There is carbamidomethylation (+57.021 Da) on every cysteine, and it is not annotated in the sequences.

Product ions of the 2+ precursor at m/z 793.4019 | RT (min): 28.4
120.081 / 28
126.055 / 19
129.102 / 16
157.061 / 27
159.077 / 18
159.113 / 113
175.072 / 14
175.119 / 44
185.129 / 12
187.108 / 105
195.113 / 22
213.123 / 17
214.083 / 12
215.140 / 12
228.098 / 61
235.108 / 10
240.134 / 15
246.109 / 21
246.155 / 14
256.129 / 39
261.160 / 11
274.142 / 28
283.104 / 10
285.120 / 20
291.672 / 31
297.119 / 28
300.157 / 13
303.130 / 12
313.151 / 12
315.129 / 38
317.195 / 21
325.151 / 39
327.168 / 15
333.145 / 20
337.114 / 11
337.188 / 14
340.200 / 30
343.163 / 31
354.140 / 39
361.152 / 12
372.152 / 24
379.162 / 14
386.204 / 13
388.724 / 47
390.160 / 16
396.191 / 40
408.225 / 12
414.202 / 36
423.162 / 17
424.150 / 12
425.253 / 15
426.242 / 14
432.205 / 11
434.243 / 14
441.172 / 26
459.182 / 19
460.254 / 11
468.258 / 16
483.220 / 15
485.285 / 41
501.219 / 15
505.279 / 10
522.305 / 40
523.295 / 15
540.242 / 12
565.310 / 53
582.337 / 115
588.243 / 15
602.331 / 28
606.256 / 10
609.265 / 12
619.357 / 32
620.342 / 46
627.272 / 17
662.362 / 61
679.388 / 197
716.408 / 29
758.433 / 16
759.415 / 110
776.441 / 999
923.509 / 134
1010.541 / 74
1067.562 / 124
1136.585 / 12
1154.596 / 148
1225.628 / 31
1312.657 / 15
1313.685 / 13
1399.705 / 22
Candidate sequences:
1) SVSSASGSFPPPPAAAR (confidence 0.99)
Mods: none; Molecular formula: C69H108N20O23; Theoretical neutral mass: 1584.7896 Da; Error: -0.2 ppm; Matched intensity: 76%; Order taken from the database: S1-V2, P13-A14
Assigned peaks: y_1 at 175.119, y_2 at 246.155, y_3 at 317.195, y_5 at 485.285, y_6 at 582.337, y_7 at 679.388, y_8 at 776.441, y_8^2+ at 388.724, y_9 at 923.509, y_10 at 1010.541, y_11 at 1067.562, y_12 at 1154.596, y_13 at 1225.628, y_14 at 1312.657, y_15 at 1399.705, b_2 at 187.108, b_3 at 274.142, b_5 at 432.205, y_5-17 at 468.258, y_6-17 at 565.310, y_7-17 at 662.362, y_8-17 at 759.415, y_12-18 at 1136.585, b_3-18 at 256.129, b_4-18 at 343.163, b_5-18 at 414.202, a_2 at 159.113, int SS-18 at 157.061, int SA at 159.077, int SS at 175.072, int PP at 195.113, int SSA-18 at 228.098, int SF at 235.108, int PAA at 240.134, int SSA at 246.109, int SASG at 303.130, int PPAA at 337.188, int SGSF at 379.162, int PPAAA at 408.225, int PPPAA at 434.243, int PPPPA at 460.254, int PPPAAA at 505.279, F immonium at 120.081

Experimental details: Conditions of this sample: run type: standard. Peptides were fragmented with HCD. These are synthetic peptides, not a digest.